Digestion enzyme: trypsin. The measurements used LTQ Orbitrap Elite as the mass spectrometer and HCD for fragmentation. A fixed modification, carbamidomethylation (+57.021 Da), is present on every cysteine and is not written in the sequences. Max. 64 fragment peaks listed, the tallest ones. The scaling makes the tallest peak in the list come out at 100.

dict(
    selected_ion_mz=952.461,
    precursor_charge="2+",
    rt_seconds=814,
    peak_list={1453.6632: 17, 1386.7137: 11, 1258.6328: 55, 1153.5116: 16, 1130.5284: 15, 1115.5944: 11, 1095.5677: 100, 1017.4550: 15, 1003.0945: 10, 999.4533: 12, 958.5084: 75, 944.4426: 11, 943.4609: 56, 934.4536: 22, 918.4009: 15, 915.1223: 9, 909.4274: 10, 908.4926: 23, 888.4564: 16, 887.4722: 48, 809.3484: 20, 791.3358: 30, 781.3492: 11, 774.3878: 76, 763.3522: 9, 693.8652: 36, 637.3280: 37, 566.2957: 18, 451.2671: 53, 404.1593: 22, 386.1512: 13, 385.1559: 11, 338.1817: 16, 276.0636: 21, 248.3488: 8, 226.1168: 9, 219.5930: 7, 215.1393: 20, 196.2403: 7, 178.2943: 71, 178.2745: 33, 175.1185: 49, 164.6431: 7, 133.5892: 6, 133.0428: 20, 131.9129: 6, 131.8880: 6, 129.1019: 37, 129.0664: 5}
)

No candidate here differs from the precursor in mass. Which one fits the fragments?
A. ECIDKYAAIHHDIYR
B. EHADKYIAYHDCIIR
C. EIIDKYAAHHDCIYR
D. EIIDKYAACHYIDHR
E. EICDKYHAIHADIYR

EICDKYHAIHADIYR (E). Matched b and y ions by option: 10 for A, 1 for B, 4 for C, 1 for D and 15 for E.

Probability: 99%
Marked peaks: 133.0428 imm. C(cam), 175.1185 y_1, 215.1393 a_2, 276.0636 int CD, 338.1817 y_2, 385.1559 b_3-H2O, 404.1593 int CDK, 451.2671 y_3, 566.2957 y_4, 637.3280 y_5, 693.8652 y_11(2+), 774.3878 y_6, 781.3492 a_6, 791.3358 b_6-H2O, 809.3484 b_6, 887.4722 y_7, 943.4609 precursor-H2O(2+), 958.5084 y_8, 1095.5677 y_9, 1130.5284 b_9, 1258.6328 y_10, 1386.7137 y_11, 1453.6632 b_12